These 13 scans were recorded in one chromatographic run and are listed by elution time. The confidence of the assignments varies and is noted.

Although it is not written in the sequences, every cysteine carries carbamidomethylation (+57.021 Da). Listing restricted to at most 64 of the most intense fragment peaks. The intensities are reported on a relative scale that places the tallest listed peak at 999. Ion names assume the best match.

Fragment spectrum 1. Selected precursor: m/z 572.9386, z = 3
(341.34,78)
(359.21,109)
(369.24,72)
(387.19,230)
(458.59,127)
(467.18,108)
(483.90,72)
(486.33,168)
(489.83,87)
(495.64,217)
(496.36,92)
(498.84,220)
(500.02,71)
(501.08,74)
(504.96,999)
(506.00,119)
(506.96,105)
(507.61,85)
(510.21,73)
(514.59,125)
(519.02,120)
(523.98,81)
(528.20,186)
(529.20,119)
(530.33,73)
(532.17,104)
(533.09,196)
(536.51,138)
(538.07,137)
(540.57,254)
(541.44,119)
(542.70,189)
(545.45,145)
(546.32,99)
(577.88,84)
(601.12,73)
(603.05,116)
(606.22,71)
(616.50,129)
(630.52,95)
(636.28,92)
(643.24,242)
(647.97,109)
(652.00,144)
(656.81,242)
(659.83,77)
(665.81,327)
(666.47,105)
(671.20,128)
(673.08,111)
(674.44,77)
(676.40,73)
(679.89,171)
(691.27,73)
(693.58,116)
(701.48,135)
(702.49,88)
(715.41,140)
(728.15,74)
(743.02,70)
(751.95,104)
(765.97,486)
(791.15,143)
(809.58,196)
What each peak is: no assignments
Sequence: no peptide assigned

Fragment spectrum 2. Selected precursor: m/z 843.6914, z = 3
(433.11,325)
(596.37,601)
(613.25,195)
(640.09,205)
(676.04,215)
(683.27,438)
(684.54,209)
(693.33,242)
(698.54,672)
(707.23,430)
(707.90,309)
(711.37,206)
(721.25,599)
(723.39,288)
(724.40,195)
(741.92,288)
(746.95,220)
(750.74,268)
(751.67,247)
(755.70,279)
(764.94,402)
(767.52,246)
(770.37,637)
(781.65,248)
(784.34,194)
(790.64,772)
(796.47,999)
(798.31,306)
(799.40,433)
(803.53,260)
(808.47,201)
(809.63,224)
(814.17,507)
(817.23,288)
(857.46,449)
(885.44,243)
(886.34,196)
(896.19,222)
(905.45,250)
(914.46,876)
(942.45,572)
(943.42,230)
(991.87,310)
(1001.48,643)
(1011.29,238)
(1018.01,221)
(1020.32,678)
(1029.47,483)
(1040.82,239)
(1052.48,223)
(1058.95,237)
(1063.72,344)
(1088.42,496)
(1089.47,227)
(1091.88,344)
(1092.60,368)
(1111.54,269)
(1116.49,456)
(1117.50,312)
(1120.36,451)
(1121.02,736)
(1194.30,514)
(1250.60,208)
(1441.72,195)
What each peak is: y(6) (596.37), y(8) +SS (770.37), y(9) +S (857.46), y(10) +G (914.46), y(11) +S (1001.48), y(12) +S (1088.42), y(22)^2 (991.87), y(23)^2 +G (1020.32), y(24)^2 +S (1063.72), y(25)^2 +G (1091.88), y(26)^2 +G (1120.36), y(27)^2 +F (1194.30), y(27)^3 (796.47), b(11) (905.45), b(16)^2 (640.09), b(17) +Y (1441.72), b(17)^2 (721.25), b(18)^2 +S (764.94), b(19)^2 +S (808.47), y(26)-H2O^2 (1111.54), y(7) or y(15)^2 (683.27)
Sequence: AAFGGSGGRGSSS[+27.9949]GGGYSSGSSSYGSGGR, 0.25; alternatively AAFGGSGGRGSSSGGGYSS[+27.9949]GSSSYGSGGR, 0.25; alternatively AAFGGSGGRGSSSGGGYS[+27.9949]SGSSSYGSGGR, 0.15; alternatively AAFGGSGGRGSS[+27.9949]SGGGYSSGSSSYGSGGR, 0.05
Too few site-determining ions to place the modification firmly.

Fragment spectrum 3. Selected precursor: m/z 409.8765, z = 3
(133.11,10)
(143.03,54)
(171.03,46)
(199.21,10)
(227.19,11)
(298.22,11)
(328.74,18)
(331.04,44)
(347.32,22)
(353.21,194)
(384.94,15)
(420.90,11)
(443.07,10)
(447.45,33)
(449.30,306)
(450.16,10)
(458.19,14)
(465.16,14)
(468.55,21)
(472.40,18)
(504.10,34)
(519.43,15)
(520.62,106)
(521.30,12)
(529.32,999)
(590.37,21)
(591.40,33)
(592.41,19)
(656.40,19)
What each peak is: y(9)^2 (449.30), y(10)^2 +C (529.32), y(10)^3 (353.21), b(2) +GL (171.03), b(3) +C (331.04), a(2) (143.03), y(10)-H2O^2 or y(10)-NH3^2 (520.62)
Sequence: GLCGAIHS[+27.9949]SVAK, 0.45; alternatively GLCGAIHSS[+27.9949]VAK, 0.45
Too few site-determining ions to place the modification firmly.

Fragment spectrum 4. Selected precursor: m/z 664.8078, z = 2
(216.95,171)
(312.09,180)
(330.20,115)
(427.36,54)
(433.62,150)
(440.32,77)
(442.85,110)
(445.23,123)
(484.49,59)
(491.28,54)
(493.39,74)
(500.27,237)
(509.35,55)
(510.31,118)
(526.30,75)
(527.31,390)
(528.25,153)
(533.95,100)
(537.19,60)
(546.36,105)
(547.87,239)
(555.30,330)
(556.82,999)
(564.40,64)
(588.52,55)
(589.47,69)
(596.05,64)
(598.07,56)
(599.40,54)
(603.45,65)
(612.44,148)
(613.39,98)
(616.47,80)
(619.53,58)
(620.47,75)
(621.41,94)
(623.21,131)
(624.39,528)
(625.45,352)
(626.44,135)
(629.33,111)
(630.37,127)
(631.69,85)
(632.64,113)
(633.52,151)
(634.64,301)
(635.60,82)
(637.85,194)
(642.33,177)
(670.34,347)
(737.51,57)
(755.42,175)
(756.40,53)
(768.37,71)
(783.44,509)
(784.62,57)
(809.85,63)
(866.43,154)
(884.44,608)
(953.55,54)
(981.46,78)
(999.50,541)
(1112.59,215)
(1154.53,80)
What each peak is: y(3) +QHR (440.32), y(4) +S[+27.9949] (555.30), y(5) +D (670.34), y(6) +I (783.44), y(7) +T (884.44), y(7)^2 (442.85), y(8) +D (999.50), y(8)^2 (500.27), y(9) +L (1112.59), y(9)^2 (556.82), y(10)^2 +E (621.41), b(3) +SEL (330.20), b(4) +D (445.23), b(5) +T (546.36), b(10) (1154.53), y(7)-H2O (866.43), y(8)-H2O (981.46), y(8)-H2O^2 (491.28), y(9)-H2O^2 (547.87), y(10)-H2O^2 (612.44), b(4)-H2O (427.36), y(2) or b(3)-H2O (312.09), y(6) M+1 (784.62)
Sequence: SELDTIDS[+27.9949]QHR, 0.75; alternatively SELDT[+27.9949]IDSQHR, 0.10
Too few site-determining ions to place the modification firmly.

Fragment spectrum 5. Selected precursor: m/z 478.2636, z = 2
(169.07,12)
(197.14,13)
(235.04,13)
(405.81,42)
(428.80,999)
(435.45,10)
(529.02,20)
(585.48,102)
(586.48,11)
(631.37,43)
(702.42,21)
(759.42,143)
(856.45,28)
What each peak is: y(5) (631.37), y(6) +A (702.42), y(7) +G (759.42), y(8) +P (856.45), y(8)^2 (428.80), b(2) +VP (197.14)
Sequence: VPGAS[+27.9949]EVIR, 0.80

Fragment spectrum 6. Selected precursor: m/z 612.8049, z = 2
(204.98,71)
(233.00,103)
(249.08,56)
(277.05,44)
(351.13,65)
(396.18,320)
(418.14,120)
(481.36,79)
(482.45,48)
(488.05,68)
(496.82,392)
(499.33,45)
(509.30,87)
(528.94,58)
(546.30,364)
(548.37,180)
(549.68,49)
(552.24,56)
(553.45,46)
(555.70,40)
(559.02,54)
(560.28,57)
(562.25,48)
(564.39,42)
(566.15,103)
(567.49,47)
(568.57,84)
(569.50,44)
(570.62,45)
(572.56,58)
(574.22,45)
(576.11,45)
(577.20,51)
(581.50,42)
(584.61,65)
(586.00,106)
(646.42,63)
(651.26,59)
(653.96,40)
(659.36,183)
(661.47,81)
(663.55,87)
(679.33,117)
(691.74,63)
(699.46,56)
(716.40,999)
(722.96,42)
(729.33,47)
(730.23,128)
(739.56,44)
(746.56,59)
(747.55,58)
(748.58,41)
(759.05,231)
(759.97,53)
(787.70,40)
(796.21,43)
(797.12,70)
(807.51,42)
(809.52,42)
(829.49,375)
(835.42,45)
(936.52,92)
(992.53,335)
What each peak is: y(3) +S[+27.9949]QR (418.14), y(4) +Q (546.30), y(5) +I (659.36), y(6) +G (716.40), y(7) +L (829.49), y(8) +Y (992.53), y(8)^2 (496.82), b(2) +TM (233.00), b(3) +Y (396.18), b(4) +L (509.30), b(5) +G (566.15), b(6) +I (679.33), b(7) +Q (807.51), b(5)-H2O (548.37), b(6)-H2O (661.47), a(4) (481.36)
Sequence: TMYLGIQS[+27.9949]QR, 0.85

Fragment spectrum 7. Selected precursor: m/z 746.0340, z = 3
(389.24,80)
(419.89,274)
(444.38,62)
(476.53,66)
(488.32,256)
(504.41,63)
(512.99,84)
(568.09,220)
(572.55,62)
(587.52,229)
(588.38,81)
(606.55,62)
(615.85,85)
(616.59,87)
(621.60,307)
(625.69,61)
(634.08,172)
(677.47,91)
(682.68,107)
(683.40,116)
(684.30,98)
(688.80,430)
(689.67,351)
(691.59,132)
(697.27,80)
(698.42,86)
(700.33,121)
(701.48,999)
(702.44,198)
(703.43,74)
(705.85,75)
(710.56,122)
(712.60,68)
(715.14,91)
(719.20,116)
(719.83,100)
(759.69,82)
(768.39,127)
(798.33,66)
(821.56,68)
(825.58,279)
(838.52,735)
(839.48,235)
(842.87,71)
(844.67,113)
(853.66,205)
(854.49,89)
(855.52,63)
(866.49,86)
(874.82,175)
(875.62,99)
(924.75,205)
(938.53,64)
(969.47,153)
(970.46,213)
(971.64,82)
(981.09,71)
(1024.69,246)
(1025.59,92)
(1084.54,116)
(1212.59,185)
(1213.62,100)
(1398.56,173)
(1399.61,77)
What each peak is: y(3) +ITR (389.24), y(4) +V (488.32), y(5) +V (587.52), y(6) +N (701.48), y(7) +H (838.52), y(7)^2 (419.89), y(8) +W (1024.69), y(10)^2 +NQ (634.08), y(11)^2 +D (691.59), y(15)^3 (621.60), b(9) (970.46), b(10) +N (1084.54), b(11) +Q (1212.59), b(12) +W (1398.56), b(13)^2 +H (768.39), b(14)^2 +N (825.58), b(15)^2 +V (874.82), b(16)^2 +V (924.75), y(7)-NH3 (821.56), y(8)^2 or b(13)^3 (512.99), y(5) M+1 (588.38), y(6) M+1 (702.44), y(7) M+1 (839.48), b(9) M+1 (971.64), y(8) M+1 (1025.59), b(11) M+1 (1213.62), b(12) M+1 (1399.61)
Sequence: GNSDRPLN[+0.9840]DNQWHNVVITR, 0.40; alternatively GN[+0.9840]SDRPLNDNQWHNVVITR, 0.35; alternatively GNSDRPLNDN[+0.9840]QWHNVVITR, 0.15
Too few site-determining ions to place the modification firmly.

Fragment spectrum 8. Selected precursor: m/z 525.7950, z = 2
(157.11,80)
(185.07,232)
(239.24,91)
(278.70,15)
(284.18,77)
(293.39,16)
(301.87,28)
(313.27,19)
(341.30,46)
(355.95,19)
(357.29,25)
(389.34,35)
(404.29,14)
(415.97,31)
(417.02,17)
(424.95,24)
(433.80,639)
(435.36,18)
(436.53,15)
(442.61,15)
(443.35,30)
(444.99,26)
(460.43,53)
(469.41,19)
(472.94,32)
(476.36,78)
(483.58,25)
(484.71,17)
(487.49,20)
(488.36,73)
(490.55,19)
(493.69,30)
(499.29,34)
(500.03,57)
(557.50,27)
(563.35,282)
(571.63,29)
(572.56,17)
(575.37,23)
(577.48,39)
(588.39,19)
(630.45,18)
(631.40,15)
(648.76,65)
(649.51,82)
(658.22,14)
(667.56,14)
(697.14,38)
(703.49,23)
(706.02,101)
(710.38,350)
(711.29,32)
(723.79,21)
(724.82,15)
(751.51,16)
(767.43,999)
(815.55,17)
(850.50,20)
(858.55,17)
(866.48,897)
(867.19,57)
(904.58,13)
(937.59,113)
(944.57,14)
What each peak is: y(4) (476.36), y(5) +S (563.35), y(6) +F (710.38), y(7) +G (767.43), y(8) +V (866.48), y(8)^2 (433.80), y(9) +A (937.59), b(2) +LA (185.07), b(3) +V (284.18), b(4) +G (341.30), b(5) +F (488.36), b(6) +S (575.37), y(3)-H2O (357.29), a(2) (157.11), y(6) M+1 (711.29)
Sequence: LAVGFSTT[+27.9949]VK, 0.75; alternatively LAVGFST[+27.9949]TVK, 0.10
Too few site-determining ions to place the modification firmly.

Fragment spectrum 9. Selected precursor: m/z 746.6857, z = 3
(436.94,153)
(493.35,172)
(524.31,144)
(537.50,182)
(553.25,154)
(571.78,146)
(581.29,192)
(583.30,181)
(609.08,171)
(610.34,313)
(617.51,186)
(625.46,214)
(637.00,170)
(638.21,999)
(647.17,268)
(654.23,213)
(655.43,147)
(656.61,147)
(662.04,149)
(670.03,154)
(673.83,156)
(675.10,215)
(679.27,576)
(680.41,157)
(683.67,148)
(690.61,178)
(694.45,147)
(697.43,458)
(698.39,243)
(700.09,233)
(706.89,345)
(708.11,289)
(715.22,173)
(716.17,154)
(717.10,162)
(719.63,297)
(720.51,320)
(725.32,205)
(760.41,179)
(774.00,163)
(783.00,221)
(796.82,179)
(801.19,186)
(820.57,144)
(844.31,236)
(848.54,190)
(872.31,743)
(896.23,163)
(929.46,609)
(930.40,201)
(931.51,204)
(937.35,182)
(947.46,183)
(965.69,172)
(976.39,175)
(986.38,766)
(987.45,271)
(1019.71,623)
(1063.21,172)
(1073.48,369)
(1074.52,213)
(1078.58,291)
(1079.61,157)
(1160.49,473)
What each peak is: y(4) (524.31), y(5) +G (581.29), y(6) +G (638.21), y(7) +S (725.32), y(8) +F (872.31), y(9) +G (929.46), y(10) +G (986.38), y(11) +S (1073.48), y(12) +S (1160.49), y(13)^2 +F (654.23), y(22)^2 (1019.71), y(23)^2 +S (1063.21), b(7) (647.17), b(8) +L (760.41), b(11) +GGG (931.51), b(12) +F (1078.58), b(13)^2 +S (583.30), b(18)^2 (801.19), y(9) M+1 (930.40), y(10) M+1 (987.45), y(11) M+1 (1074.52), b(12) M+1 (1079.61)
Sequence: ISSSKGSLGGGFSSGGFSGGSFS[+27.9949]R, 0.45; alternatively ISSSKGSLGGGFSSGGFSGGS[+27.9949]FSR, 0.40
Too few site-determining ions to place the modification firmly.

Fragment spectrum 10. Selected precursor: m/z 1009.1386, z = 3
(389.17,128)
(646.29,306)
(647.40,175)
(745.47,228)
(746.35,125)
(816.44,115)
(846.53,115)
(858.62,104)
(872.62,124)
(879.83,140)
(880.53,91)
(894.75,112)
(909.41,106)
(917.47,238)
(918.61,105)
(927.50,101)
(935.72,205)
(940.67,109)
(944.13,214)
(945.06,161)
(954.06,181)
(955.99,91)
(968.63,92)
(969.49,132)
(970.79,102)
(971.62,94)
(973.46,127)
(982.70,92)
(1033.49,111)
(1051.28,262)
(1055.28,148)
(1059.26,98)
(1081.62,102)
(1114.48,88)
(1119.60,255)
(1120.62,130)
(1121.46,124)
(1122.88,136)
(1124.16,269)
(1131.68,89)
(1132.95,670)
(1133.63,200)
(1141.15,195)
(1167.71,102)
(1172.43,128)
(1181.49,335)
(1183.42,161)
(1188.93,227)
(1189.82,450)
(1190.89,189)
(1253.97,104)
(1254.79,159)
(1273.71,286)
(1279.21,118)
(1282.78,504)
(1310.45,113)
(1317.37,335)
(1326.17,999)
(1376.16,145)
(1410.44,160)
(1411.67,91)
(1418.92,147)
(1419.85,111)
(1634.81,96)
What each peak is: y(5) (389.17), y(8) +GTV (646.29), y(9) +V (745.47), y(10) +A (816.44), y(11) +T (917.47), y(13) +SD (1119.60), y(19)^2 (879.83), y(23)^2 (1132.95), y(24)^2 +I (1189.82), y(25)^2 +E (1253.97), y(26)^2 +G (1282.78), y(27)^2 +S (1326.17), b(15) (1634.81), b(16)^2 +G (846.53), b(18)^2 +SQ (954.06), b(20)^2 +SD (1055.28), b(22)^2 +TA (1141.15), y(23)-H2O^2 (1124.16), y(27)-H2O^2 (1317.37), b(23)-H2O^2 (1181.49), y(9) M+1 (746.35), y(11) M+1 (918.61), y(13) M+1 (1120.62)
Sequence: STSVSGEIYTLEHN[+0.9840]DGSQSDTAVGTVGAGGK, 0.85; alternatively STSVSGEIYTLEHNDGSQ[+0.9840]SDTAVGTVGAGGK, 0.05
Too few site-determining ions to place the modification firmly.

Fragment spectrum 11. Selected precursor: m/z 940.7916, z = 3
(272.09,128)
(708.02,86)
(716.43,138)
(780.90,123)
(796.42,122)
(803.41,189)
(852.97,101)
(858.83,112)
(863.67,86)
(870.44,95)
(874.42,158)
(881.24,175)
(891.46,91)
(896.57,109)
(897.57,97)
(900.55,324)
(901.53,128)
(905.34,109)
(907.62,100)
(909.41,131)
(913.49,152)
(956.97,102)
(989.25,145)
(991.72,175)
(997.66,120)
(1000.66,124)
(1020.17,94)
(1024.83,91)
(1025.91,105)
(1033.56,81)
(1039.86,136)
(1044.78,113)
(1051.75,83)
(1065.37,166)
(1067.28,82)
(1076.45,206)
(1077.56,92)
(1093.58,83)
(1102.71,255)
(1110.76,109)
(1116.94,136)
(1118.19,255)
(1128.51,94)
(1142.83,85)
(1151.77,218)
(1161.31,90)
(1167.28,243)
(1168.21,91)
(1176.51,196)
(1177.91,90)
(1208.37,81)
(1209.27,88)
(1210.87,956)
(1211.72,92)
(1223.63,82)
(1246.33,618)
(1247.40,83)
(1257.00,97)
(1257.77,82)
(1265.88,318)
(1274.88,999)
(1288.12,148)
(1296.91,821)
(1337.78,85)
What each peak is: y(2) +PR (272.09), y(6) (716.43), y(7) +S (803.41), y(8) +A (874.42), y(10) +SD (1076.45), y(14)^2 (780.90), y(16)^2 +SL (881.24), y(20)^2 (1102.71), y(21)^2 +E (1167.28), y(22)^2 +S (1210.87), y(23)^2 +A (1246.33), y(24)^2 +T (1296.91), b(24)^2 (1274.88), b(11)-H2O (1128.51), b(24)-H2O^2 (1265.88), y(10) M+1 (1077.56)
Sequence: LNTASEDNLTSLLKQDSDASSELDPR isolated at M+1, 0.99

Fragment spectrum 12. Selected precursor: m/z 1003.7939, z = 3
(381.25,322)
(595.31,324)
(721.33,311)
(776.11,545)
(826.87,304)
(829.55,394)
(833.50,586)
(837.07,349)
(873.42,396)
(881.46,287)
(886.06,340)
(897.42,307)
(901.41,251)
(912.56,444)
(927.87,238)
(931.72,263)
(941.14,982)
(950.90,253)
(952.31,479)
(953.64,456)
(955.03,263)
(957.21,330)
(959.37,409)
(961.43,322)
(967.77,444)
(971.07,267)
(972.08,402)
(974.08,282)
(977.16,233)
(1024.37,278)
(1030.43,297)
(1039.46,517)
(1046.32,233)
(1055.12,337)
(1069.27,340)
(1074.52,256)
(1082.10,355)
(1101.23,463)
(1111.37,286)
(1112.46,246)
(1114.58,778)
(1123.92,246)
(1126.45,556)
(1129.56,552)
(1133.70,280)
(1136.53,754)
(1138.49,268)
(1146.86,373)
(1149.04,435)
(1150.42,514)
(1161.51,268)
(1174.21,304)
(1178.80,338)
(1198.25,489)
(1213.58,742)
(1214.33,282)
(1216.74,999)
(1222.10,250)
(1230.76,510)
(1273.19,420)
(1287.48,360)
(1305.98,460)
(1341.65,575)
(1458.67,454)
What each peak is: y(3) +SFK (381.25), y(5) +TL (595.31), y(8) +DEI (952.31), y(9) +S (1039.46), y(10) +S (1126.45), y(11) +S (1213.58), y(12) +Q (1341.65), y(15)^2 +NPI (833.50), y(16)^2 +Q (897.42), y(17)^2 +S (941.14), y(19)^2 +DL (1055.12), y(20)^2 +Y (1136.53), y(21)^2 +C (1216.74), y(22)^2 +L (1273.19), b(7) (901.41), b(9) +DL (1129.56), b(12) +SQN (1458.67), b(9)-H2O (1111.37), b(17)-H2O^2 (977.16), y(19)-H2O^2 or y(19)-NH3^2 (1046.32), b(9)-H2O M+1 (1112.46)
Sequence: GS[+27.9949]EYLCYDLSQNPIQSSSDEITLSFK, 0.70; alternatively [+27.9949]-GSEYLCYDLSQNPIQSSSDEITLSFK, 0.10
Too few site-determining ions to place the modification firmly.

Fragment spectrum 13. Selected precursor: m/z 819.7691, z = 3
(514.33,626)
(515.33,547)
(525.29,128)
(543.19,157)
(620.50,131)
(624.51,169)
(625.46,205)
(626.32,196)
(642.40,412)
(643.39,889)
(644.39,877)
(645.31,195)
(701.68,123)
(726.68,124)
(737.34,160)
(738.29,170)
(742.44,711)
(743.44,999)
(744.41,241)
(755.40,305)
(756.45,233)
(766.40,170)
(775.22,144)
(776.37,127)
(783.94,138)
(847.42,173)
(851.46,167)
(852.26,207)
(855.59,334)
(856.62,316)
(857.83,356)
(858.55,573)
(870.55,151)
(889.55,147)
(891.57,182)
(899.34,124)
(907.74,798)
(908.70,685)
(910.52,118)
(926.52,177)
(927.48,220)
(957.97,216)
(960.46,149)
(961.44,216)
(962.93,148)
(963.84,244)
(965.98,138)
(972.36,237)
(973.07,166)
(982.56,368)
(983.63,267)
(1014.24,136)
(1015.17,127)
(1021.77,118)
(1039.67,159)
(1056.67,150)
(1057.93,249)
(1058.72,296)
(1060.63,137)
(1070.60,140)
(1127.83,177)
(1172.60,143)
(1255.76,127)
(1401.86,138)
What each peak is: y(5) (515.33), y(6) +E (644.39), y(7) +V (743.44), y(9) +AI (927.48), y(10) +E (1056.67), y(17)^2 (852.26), y(19)^2 +VI (957.97), b(7) (642.40), b(8) +I (755.40), b(10) +NL (982.56), b(11) +G (1039.67), b(15) (1401.86), b(18)^2 +EAI (857.83), b(19)^2 +V (907.74), b(20)^2 +E (972.36), b(23)^2 +PVN[+0.9840] (1127.83), y(9)-NH3 (910.52), b(6)-H2O (525.29), b(9)-H2O (851.46), y(6) M+1 (645.31), y(7) M+1 (744.41), b(10) M+1 (983.63)
Sequence: DGAVSLVINLGSGAFEAIVEPVN[+0.9840]GK, 0.85

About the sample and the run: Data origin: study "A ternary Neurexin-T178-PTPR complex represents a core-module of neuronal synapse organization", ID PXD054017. Species listed for the study: Mus musculus and Rattus norvegicus. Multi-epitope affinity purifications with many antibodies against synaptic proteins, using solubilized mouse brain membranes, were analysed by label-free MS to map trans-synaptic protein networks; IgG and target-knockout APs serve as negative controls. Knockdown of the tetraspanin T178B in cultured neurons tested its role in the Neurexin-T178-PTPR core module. Recorded for this sample: material: brain membrane fraction; treatment: affinity purification with anti-NRX3; method: Orbitrap Elite, CID top10. Enzyme used for proteolysis: trypsin. Fragment masses are of low resolution, good to about 0.5 m/z.